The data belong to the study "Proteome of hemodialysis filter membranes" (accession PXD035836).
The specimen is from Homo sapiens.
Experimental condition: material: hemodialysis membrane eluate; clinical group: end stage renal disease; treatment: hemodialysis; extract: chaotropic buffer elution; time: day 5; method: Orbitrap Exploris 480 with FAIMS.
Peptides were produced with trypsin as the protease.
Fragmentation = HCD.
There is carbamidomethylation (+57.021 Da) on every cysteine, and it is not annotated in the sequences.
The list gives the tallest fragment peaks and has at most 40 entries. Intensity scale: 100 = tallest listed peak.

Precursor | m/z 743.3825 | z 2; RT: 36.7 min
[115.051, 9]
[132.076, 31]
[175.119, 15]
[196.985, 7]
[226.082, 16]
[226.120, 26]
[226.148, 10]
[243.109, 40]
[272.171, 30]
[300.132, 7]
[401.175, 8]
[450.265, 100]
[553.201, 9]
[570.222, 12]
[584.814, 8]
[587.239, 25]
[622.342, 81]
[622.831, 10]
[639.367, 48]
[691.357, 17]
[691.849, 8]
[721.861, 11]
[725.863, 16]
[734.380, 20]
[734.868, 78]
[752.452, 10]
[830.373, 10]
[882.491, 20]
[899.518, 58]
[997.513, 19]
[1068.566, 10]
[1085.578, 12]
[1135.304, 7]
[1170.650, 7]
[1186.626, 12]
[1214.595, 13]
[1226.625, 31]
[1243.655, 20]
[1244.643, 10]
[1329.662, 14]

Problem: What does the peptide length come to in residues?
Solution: 13 amino acid residues.

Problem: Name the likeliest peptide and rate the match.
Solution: NQGTADFLPNRPR
Estimated confidence: very strong, 99%

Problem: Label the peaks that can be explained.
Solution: {"y1": 175.119, "y2": 272.171, "y5": 639.367, "y6": 752.452, "y7": 899.518, "y7++": 450.265, "y9": 1085.578, "y10": 1186.626, "y11": 1243.655, "y11++": 622.342, "b2": 243.109, "b3": 300.132, "b4": 401.175, "b6": 587.239, "b11": 1214.595, "y7-NH3": 882.491, "y8-NH3": 997.513, "y9-NH3": 1068.566, "y10-H2O++": 584.814, "y11-NH3": 1226.625, "b2-NH3": 226.082, "b6-NH3": 570.222, "b8-NH3": 830.373, "parent-H2O++": 734.380, "parent-NH3++": 734.868}

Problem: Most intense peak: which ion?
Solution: mz=450.265; ion=y7++; description=the last 7 residues (FLPNRPR), charge 2+

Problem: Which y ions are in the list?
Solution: y1, y2, y5, y6, y7, y9, y10 and y11.

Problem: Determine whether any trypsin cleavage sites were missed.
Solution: No, none.

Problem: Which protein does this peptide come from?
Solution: Lysyl oxidase homolog 1 (LOXL1, Q08397), residues 428 to 440.